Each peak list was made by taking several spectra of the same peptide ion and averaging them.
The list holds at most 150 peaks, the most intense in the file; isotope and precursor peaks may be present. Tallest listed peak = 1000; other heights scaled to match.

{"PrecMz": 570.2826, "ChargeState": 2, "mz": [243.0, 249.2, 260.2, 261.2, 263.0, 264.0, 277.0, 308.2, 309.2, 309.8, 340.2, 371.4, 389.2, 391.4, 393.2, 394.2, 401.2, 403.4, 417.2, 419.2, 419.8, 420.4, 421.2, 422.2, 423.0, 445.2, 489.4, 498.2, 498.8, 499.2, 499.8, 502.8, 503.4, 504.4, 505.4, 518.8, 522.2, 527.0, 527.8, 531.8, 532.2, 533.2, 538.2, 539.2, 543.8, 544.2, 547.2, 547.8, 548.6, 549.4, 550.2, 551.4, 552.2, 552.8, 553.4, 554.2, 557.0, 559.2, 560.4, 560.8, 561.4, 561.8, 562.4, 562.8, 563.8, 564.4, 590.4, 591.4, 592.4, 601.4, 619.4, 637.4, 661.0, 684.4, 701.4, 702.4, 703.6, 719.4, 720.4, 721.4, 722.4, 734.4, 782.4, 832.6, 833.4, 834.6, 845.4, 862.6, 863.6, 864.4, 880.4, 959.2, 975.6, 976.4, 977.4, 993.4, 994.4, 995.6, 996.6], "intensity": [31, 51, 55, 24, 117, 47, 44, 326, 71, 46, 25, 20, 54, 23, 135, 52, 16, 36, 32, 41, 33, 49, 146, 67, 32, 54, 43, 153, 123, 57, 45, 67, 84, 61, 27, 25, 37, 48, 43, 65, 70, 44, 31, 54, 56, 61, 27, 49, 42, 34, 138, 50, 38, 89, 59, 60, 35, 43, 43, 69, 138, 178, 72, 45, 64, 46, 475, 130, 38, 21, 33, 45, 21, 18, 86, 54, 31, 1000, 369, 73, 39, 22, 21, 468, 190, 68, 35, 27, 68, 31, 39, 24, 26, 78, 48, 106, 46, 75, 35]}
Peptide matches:
#1 SGYIESNELK (very strong)
PTMs: none
Formula: C49H78N12O19
Theoretical neutral mass: 1138.5506 Da
Residues the ladder does not order: S1-G2, N7-E8
Annotation: y2 = 260.2 | y4 = 503.4 | y5 = 590.4 | y6 = 719.4 | y7 = 832.6 | y8 = 995.6 | y8^2+ = 498.2 | b3 = 308.2 | b4 = 421.2 | b5 = 550.2 | b6 = 637.4 | b8 = 880.4 | b9 = 993.4 | y6-H2O = 701.4 | b6-H2O = 619.4 | b7-NH3 = 734.4 | b9-H2O = 975.6 | a4 = 393.2 | p-H2O^2+ = 561.4 | y5 isotope = 591.4 | y6 isotope = 720.4 | y7 isotope = 833.4 | b9 isotope = 994.4 | y8 isotope = 996.6

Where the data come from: The sample originates from Danio rerio. The fragmentation method was CID. Fragments were measured at unit resolution, so match them within 0.5 m/z.